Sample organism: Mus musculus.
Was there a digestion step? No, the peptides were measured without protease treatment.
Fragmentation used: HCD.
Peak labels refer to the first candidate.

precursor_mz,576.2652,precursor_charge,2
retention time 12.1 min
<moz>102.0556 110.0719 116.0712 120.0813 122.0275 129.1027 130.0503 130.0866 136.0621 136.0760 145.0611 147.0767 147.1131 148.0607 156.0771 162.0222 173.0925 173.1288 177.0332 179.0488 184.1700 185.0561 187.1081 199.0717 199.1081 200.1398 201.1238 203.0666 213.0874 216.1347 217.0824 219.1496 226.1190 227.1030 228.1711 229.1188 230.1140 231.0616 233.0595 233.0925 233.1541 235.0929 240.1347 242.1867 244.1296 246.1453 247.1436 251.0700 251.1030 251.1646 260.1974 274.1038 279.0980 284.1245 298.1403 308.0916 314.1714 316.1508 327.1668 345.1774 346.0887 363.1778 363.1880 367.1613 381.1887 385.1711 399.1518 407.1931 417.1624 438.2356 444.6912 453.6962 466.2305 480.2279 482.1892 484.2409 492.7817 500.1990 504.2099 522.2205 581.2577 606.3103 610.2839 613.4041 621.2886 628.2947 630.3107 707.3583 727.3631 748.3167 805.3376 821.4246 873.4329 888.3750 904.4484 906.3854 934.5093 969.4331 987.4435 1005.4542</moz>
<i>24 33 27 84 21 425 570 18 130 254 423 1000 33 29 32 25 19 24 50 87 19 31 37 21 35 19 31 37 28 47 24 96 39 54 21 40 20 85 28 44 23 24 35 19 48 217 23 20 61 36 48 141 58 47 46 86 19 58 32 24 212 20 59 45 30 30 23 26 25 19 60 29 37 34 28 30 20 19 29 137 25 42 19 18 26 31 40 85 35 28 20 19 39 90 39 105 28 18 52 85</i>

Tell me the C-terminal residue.
The residue is glutamine (Q).

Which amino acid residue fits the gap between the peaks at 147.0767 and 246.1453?
gap=99.0686; residue=valine (V); residue mass=99.0684

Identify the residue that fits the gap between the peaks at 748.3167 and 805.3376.
The spacing of 57.0209 matches glycine (G), whose residue mass is 57.0215.

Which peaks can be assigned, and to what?
147.08 [y1], 246.15 [y2], 630.31 [y6], 873.43 [y8], 279.10 [b2], 407.19 [b3], 522.22 [b4], 748.32 [b6], 805.34 [b7], 906.39 [b8], 453.70 [b8++], 1005.45 [b9], 130.05 [y1-NH3], 229.12 [y2-NH3], 504.21 [b4-H2O], 888.38 [b8-H2O], 444.69 [b8-H2O++], 987.44 [b9-H2O], 251.10 [a2], 173.13 [int TV-CO], 199.11 [int PE-CO], 201.12 [int TV], 213.09 [int DP], 216.13 [int DK-CO], 227.10 [int PE], 244.13 [int DK], 284.12 [int PEG], 385.17 [int PEGT], 399.15 [int DPEG], 484.24 [int PEGTV], 102.06 [Imm-E], 136.08 [Imm-Y]

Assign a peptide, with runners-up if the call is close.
{"YDKDPEGTVQ": "confident, 99%"}

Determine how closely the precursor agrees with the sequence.
The calculated m/z is 576.2644, so the error is +1.4 ppm.

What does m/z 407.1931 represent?
m/z 407.1931: b3, the first 3 residues (YDK), charge 1+.